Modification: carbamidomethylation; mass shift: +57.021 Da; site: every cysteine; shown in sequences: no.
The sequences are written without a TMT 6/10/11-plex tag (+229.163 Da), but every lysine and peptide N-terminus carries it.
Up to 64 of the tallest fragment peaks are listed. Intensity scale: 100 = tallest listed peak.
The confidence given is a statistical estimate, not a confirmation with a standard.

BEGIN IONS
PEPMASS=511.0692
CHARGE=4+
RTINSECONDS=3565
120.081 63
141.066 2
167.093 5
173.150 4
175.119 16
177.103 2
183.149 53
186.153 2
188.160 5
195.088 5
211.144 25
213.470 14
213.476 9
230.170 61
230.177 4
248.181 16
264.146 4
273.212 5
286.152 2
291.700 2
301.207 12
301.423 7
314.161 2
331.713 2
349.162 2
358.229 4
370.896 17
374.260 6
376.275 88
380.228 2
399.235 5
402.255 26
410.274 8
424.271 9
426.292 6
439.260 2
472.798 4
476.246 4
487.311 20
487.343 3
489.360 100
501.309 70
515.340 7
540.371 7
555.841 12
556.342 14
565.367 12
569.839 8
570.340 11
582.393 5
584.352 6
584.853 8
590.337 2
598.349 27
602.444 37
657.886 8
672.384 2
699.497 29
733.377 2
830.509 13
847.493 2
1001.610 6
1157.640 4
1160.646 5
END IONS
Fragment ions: y1+ +K (376.275), y2+ +I (489.360), y3+ +L (602.444), y4+ +P (699.497), b2+ +PV (426.292), b3+ +R (582.393), b3++ (291.700), b6++ +PPA (424.271), b7++ +P (472.798), b8+ +G (1001.610), b8++ (501.309), b9++ +H (569.839), b9+++ (380.228), b10++ +G (598.349), b10+++ (399.235), b3-NH3+ (565.367), b4-NH3++ (331.713), b6-NH3+ (830.509), int(GH-CO) (167.093), int(PL-CO) (183.149), int(GH) (195.088), int(PL) (211.144), int(PGHG) (349.162), immonium F (120.081), cleaved tag (230.170)
Ranking:
1. PVRPPAPGHGFPLIK (prob. 99%)
Theoretical neutral mass: 2040.2402 Da; Precursor mass error: +3.7 ppm; Share of listed intensity explained: 69%; Organism: Mus musculus; Precursor neutral mass: 2040.248 Da; Order not shown by the fragments: P1-V2, P4-A6

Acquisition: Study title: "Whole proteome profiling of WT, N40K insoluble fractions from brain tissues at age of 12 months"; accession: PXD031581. The sample under study is from Mus musculus. Digestion was done with trypsin. How were the spectra acquired? On Q Exactive HF, using HCD.